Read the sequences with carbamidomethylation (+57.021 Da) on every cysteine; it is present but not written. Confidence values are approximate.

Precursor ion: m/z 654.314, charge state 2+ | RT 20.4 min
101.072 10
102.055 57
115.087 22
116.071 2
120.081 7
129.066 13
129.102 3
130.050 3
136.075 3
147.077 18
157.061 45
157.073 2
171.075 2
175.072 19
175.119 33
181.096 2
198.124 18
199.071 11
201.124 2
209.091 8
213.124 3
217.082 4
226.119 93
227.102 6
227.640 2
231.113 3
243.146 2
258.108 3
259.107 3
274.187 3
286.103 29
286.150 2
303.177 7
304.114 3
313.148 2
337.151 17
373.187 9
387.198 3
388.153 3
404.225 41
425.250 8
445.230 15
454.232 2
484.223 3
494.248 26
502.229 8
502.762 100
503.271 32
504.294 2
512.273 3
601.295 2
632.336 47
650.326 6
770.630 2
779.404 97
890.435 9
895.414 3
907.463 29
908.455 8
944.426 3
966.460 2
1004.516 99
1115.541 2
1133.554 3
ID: SSEPQFEVTQR - 99%
Molecular formula: C55H86N16O21
Calculated mass: 1306.6153 Da
Share of listed intensity explained: 84%
Backbone bonds with an ion: 8 of 10
Protein match: TonB-dependent receptor (MXAN_4746, Q1D365)
Protein positions: 242-252
Species: Myxococcus xanthus
Observed mass: 1306.613 Da
Order not fixed by the main ion series: E7-V8
Identified fragments: {"y1": 175.119, "y2": 303.177, "y3": 404.225, "y5": 632.336, "y6": 779.404, "y7": 907.463, "y7++": 454.232, "y8": 1004.516, "y8++": 502.762, "y9": 1133.554, "b2": 175.072, "b3": 304.114, "y2-NH3": 286.150, "y3-NH3": 387.198, "y7-NH3": 890.435, "y7-H2O++": 445.230, "y8-NH3++": 494.248, "y9-H2O": 1115.541, "b2-H2O": 157.061, "b3-H2O": 286.103, "a2": 147.077, "internal PQ-CO": 198.124, "internal SE-H2O": 199.071, "internal VT": 201.124, "internal EP-H2O": 209.091, "internal SE": 217.082, "internal PQ": 226.119, "internal EP": 227.102, "internal PQF": 373.187, "internal EPQF": 502.229, "internal PQFEV": 601.295, "imm Q": 101.072, "imm E": 102.055, "imm F": 120.081}

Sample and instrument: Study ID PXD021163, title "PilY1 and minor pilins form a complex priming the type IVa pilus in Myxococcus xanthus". In terms of species, the sample is from Myxococcus xanthus DK 1622. Recorded for this sample: strain: DK1622 derivative. Proteolytic enzyme: trypsin. Data acquired on Q Exactive.